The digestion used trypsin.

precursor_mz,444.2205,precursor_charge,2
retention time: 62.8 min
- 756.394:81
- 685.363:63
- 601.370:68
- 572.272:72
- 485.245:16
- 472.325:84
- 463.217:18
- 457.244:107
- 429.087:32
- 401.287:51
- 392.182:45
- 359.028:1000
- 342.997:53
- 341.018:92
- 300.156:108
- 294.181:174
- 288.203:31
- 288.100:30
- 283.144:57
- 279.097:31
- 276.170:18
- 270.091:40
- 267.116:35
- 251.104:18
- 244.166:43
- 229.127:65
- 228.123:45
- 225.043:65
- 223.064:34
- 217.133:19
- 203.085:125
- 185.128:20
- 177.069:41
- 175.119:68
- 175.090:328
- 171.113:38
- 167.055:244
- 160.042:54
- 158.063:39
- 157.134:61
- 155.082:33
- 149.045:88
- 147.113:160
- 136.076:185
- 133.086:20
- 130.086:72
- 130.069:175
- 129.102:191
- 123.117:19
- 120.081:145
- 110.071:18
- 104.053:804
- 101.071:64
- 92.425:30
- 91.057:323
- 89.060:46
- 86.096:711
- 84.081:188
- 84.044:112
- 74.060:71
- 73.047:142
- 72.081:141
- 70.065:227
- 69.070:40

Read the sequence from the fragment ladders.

Given a precursor m/z of 444.2205 and a charge of 2+, the neutral mass equals 886.426 Da.

y series, C-terminal end first, starting from the mass of water plus a proton (19.018):
y1 147.113: +128.095 = K
y2 294.181: +147.068 = F
y3 457.244: +163.063 = Y
y4 572.272: +115.028 = D
y5 685.363: +113.091 = L/I
y6 756.394: +71.031 = A
Step from the final y ion to the whole peptide (MH+): 131.04 = M

This spectrum was matched to MALDYFK, which has a computed mass of 886.426 Da. The ladders do not distinguish L from I.

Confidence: 99%
Peaks accounted for: 104.053 M immonium; 86.096 L/I immonium; 175.090 a2; 129.102 y1-18; 84.081 K-17 immonium; 136.076 Y immonium; 294.181 y2; 147.113 y1; 120.081 F immonium; 203.085 b2; 300.156 int(ALD); 457.244 y3; 756.394 y6; 572.272 y4; 130.086 y1-17; 685.363 y5; 392.182 int(LDY); 463.217 int(ALDY); 276.170 y2-18